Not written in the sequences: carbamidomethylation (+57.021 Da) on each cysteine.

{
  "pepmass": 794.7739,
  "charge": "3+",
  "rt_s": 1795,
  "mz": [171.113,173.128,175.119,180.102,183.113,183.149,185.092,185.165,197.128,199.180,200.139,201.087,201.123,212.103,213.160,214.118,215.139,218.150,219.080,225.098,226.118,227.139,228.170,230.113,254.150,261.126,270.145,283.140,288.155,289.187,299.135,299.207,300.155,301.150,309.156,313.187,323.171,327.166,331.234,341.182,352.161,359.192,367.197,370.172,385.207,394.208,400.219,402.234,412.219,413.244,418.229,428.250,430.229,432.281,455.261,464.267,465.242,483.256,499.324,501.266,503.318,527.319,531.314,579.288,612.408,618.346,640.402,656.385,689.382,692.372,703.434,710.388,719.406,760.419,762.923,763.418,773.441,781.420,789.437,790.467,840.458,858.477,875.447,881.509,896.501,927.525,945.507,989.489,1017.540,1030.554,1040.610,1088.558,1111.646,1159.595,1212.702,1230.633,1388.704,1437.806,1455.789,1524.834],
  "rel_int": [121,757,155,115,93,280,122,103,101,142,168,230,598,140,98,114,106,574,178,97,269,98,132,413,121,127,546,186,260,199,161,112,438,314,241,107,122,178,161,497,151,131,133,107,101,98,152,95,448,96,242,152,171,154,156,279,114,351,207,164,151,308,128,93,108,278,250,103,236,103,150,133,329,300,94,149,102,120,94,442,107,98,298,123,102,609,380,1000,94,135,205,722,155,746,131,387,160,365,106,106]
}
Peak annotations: 927.525 (y9) | 201.123 (y2-NH3) | 218.150 (y2) | 790.467 (y8) | 300.155 (int(VAE)) | 945.507 (b9) | 1437.806 (y14) | 719.406 (y14++) | 301.150 (int(QTA)) | 527.319 (b5) | 875.447 (b17-NH3++) | 464.267 (y9++) | 640.402 (b6) | 309.156 (int(PQT-H2O)) | 499.324 (a5) | 1040.610 (y10) | 283.140 (int(QTA-H2O)) | 327.166 (int(PQT)) | 200.139 (y2-H2O) | 331.234 (y3) | 455.261 (y9-H2O++) | 1111.646 (y11) | 432.281 (y4) | 428.250 (b4) | 503.318 (y5) | 703.434 (y7) | 763.418 (y15++ 13C) | 228.170 (b2) | 1212.702 (y12) | 881.509 (b9-CH4SO) | 299.207 (b3) | 612.408 (a6) | 1455.789 (b14) | 1524.834 (y15) | 773.441 (y8-NH3) | 858.477 (b8) | 789.437 (y16-H2O++) | 762.923 (y15++) | 1017.540 (b20-H2O++)
Interpretation: KVAEVIM[Oxidation]ASPQTAIHSSIATLAK, probability 99%
Mods: oxidation on M7 | Elemental formula: C104H180N28O33S | Error: +0.4 ppm | Share of listed intensity explained: 40% | Bond coverage: 17 of 22 | Taxon: Aliivibrio salmonicida | Stretches of unproven order: K1-V2, M7-A8, P10-Q11, S17-I18, A22-K23
Another precursor seems to contribute: SLSAAAVNDAASLEAAK/2 at m/z 794.91, with 288.155 (b3) | 289.187 (y3) | 359.192 (b4) | 418.229 (y4) | 430.229 (b5) | 501.266 (b6) | 531.314 (y5) | 618.346 (y6) | 689.382 (y7) | 760.419 (y8) | 989.489 (y10) | 1088.558 (y11) | 1159.595 (y12) | 1230.633 (y13) | 1388.704 (y15)

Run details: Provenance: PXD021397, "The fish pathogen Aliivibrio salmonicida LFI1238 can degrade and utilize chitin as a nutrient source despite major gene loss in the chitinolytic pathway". Species of origin: Aliivibrio salmonicida LFI1238. Sample details: strain: LFI1238; medium: minimal medium with 1% beta-chitin as sole carbon source; time: mid-exponential phase. The proteins were cleaved with trypsin. Fragment spectra were generated by HCD and measured on Q Exactive.